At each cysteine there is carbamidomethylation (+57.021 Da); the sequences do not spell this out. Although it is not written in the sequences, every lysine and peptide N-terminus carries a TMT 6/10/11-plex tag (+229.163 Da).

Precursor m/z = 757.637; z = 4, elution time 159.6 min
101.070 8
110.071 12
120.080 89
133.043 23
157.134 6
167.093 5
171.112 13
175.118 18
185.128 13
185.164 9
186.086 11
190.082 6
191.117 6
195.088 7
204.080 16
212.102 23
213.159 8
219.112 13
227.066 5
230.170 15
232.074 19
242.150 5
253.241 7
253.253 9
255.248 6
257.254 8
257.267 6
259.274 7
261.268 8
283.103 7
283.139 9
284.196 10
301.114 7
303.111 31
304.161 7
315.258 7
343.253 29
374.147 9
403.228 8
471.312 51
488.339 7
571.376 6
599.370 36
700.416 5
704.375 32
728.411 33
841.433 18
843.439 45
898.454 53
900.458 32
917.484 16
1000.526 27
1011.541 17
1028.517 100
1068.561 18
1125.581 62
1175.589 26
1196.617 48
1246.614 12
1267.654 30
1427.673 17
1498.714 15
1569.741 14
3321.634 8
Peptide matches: {"LQQEDGQFALVAACAAGGIGHGMLVER": "99%"}
Mods: only the fixed ones
Molecular formula: C127[13C]4H212N37[15N]O40S2
Intensity explained: 88%
Backbone bonds with an ion: 22 of 26
Source protein: acetyl-CoA C-acyltransferase (MGAL_10B049419, A0A8B6C1E9)
Protein's organism: Mytilus galloprovincialis
Measured neutral mass: 3026.519 Da
Identified fragments: 175.118 -> y1, 304.161 -> y2, 403.228 -> y3, 704.375 -> y6, 841.433 -> y7, 898.454 -> y8, 1011.541 -> y9, 1068.561 -> y10, 1125.581 -> y11, 1196.617 -> y12, 1267.654 -> y13, 1427.673 -> y14, 1498.714 -> y15, 343.253 -> b1, 471.312 -> b2, 599.370 -> b3, 728.411 -> b4, 843.439 -> b5, 900.458 -> b6, 1028.517 -> b7, 1175.589 -> b8, 1246.614 -> b9, 315.258 -> a1, 571.376 -> a3, 700.416 -> a4, 1000.526 -> a7, 157.134 -> internal-AL-CO, 167.093 -> internal-GH-CO, 171.112 -> internal-VA, 185.128 -> internal-AL, 185.164 -> internal-LV-CO, 186.086 -> internal-GQ, 191.117 -> internal-FA-CO, 195.088 -> internal-GH, 204.080 -> internal-AC-CO, 213.159 -> internal-LV, 219.112 -> internal-FA, 232.074 -> internal-AC, 242.150 -> internal-VAA, 284.196 -> internal-ALV, 301.114 -> internal-DGQ, 303.111 -> internal-AAC, 374.147 -> internal-AACA, 101.070 -> imm Q, 110.071 -> imm H, 120.080 -> imm F, 133.043 -> imm C(cam), 230.170 -> whole tag

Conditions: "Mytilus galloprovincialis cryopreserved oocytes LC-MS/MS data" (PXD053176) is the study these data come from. The sample material stems from Mytilus galloprovincialis. Conditions of this sample: material: oocytes; multiplexed conditions: seawater control, DMSO 1.5 M, ethylene glycol 1.5 M, each cryoprotectant with flash freezing or monitored slow freezing; fraction: 5. Protein digestion was performed with trypsin. Instrument for these spectra: LTQ Orbitrap Elite.